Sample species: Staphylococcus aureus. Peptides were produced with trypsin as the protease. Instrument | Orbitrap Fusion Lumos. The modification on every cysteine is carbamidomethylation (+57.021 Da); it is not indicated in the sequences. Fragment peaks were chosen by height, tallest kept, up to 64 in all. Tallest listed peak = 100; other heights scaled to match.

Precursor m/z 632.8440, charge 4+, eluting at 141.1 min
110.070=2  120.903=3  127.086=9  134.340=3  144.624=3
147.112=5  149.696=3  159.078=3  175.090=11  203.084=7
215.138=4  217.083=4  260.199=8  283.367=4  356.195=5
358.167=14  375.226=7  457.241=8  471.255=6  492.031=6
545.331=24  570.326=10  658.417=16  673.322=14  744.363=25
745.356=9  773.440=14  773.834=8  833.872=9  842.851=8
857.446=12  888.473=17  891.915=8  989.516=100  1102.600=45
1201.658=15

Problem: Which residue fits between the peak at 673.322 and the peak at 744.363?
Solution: The observed gap, 71.041, agrees with the residue mass of alanine (A), 71.037.

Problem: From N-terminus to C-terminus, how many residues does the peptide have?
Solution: 24 residues in total.

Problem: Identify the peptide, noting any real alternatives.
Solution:
- AMLEDLAILTGAQVITDDLGLDLK (99%)

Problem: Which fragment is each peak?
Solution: y1 = 147.112; y2 = 260.199; y3 = 375.226; y5 = 545.331; y6 = 658.417; y7 = 773.440; y8 = 888.473; y9 = 989.516; y10 = 1102.600; y11 = 1201.658; b2 = 203.084; b6 = 673.322; b7 = 744.363; b8 = 857.446; a2 = 175.090; TG internal = 159.078; LT internal = 215.138; TD internal = 217.083; GAQV internal = 356.195

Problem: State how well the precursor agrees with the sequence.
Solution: m/z calculated: 632.8437. Resulting error: +0.5 ppm.

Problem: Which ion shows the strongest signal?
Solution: m/z 989.516 represents y9, namely the last 9 residues (TDDLGLDLK), charge 1+.

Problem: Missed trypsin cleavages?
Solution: The peptide contains none.

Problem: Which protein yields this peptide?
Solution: Chaperonin GroEL (groEL, Q08854), residues 286 to 309; number of other genes with the same peptide: 6.